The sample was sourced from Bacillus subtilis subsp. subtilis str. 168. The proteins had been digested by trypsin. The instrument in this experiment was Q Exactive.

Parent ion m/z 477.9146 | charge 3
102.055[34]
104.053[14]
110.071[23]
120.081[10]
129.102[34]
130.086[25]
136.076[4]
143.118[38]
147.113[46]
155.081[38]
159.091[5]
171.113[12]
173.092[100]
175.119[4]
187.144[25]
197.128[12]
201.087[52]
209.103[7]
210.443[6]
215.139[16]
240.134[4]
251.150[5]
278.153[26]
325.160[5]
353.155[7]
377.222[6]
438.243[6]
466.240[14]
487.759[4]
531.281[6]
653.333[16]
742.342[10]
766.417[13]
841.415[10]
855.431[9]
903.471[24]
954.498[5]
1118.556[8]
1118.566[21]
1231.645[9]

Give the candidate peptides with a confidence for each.
AEIGSAHLFEVMK 0.99

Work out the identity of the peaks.
102.06 E immonium; 104.05 M immonium; 110.07 H immonium; 120.08 F immonium; 129.10 y1-H2O; 130.09 y1-NH3; 143.12 int(IG-CO); 147.11 y1; 171.11 int(IG); 173.09 a2; 201.09 b2; 209.10 int(AH); 251.15 int(HL); 278.15 y2; 353.16 int(GSAH); 377.22 y3; 487.76 y8++; 531.28 y9++; 653.33 y5; 766.42 y6; 903.47 y7; 1118.57 y10; 1231.65 y11

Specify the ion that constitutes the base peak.
At m/z 173.092: a2, corresponding to the first 2 residues (AE), charge 1+, minus CO.